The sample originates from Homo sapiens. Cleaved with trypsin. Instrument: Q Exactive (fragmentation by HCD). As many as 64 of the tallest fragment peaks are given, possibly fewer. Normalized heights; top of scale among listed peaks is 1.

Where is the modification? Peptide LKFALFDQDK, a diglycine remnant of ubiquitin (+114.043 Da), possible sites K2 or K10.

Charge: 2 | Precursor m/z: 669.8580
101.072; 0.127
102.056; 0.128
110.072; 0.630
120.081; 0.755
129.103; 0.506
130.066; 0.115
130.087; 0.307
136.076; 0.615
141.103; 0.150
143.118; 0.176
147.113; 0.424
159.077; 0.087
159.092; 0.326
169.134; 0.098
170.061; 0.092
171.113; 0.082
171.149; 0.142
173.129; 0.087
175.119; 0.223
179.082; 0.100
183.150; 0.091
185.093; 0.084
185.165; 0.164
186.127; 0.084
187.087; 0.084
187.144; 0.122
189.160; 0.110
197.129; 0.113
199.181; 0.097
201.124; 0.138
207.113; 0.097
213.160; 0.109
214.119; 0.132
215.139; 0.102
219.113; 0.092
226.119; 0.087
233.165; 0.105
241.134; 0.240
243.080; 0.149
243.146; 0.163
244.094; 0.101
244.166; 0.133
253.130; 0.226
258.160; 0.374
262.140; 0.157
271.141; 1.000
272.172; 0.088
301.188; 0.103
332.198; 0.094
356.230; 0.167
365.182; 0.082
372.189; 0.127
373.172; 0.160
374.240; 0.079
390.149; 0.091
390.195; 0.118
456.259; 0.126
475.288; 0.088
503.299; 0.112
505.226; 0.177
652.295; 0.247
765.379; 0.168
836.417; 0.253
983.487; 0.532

LK[GG]FALFDQDK, modified at K2. The fragment evidence, y1 at 147.113, y7 at 836.417 and y8 at 983.487, agrees with K2 but not with K10.

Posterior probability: 0.99
Marked peaks:
* 101.072 = Q immonium
* 120.081 = F immonium
* 129.103 = y1-H2O
* 130.087 = y1-NH3
* 147.113 = y1
* 262.140 = y2
* 332.198 = internal-FAL
* 356.230 = b2
* 372.189 = y3-H2O
* 373.172 = y3-NH3
* 390.195 = y3
* 503.299 = b3
* 505.226 = y4
* 652.295 = y5
* 765.379 = y6
* 836.417 = y7
* 983.487 = y8